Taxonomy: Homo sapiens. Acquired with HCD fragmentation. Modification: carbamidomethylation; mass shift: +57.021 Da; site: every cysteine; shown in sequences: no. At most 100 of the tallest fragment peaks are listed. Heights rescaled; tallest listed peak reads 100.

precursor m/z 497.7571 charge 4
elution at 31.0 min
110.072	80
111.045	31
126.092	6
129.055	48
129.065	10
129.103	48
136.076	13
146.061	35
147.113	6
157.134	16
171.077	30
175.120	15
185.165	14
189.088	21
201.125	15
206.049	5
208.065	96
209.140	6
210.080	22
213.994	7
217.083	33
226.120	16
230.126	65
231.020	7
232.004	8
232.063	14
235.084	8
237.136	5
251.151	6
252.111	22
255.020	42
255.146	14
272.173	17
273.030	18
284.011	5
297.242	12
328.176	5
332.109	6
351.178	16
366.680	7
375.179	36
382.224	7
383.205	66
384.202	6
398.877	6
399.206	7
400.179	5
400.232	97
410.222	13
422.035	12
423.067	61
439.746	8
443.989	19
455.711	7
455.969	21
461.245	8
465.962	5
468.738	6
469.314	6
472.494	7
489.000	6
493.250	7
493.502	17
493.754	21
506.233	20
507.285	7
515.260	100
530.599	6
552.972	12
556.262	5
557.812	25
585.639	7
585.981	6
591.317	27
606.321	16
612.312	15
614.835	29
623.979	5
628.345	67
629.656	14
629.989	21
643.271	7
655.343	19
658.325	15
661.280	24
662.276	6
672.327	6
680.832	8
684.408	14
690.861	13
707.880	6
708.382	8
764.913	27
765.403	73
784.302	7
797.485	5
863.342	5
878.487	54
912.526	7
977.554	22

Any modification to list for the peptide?
No, there is none to report.

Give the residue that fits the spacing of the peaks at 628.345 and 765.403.
The gap is 137.058, which matches histidine (H), residue mass 137.059.

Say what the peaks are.
imm(H) = 110.072, y1 = 175.120, a2 = 189.088, int HV-CO = 209.140, b2 = 217.083, int QP = 226.120, int HV = 237.136, int IH = 251.151, int NH = 252.111, y2-NH3 = 255.146, y2 = 272.173, b3 = 332.109, int VNH = 351.178, y3-H2O = 382.224, y6++ = 383.205, y3 = 400.232, y10+++ = 410.222, y7++ = 439.746, y16++++ = 472.494, parent-H2O++++ = 493.250, parent-NH3++++ = 493.502, parent-NH3++++ iso1 = 493.754, b9++ = 506.233, y4 = 515.260, y14+++ = 552.972, y9++ = 557.812, y15+++ = 591.317, y10-NH3++ = 606.321, b11++ = 612.312, y10++ = 614.835, y5 = 628.345, y16+++ = 629.656, y16+++ iso1 = 629.989, b6-H2O = 643.271, b6 = 661.280, b12-NH3++ = 672.327, b12++ = 680.832, y12++ = 707.880, y12++ iso1 = 708.382, y13++ = 764.913, y6 = 765.403, y7 = 878.487, y8 = 977.554

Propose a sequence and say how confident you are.
TDDKNSVNHVIHIDQPR - 99%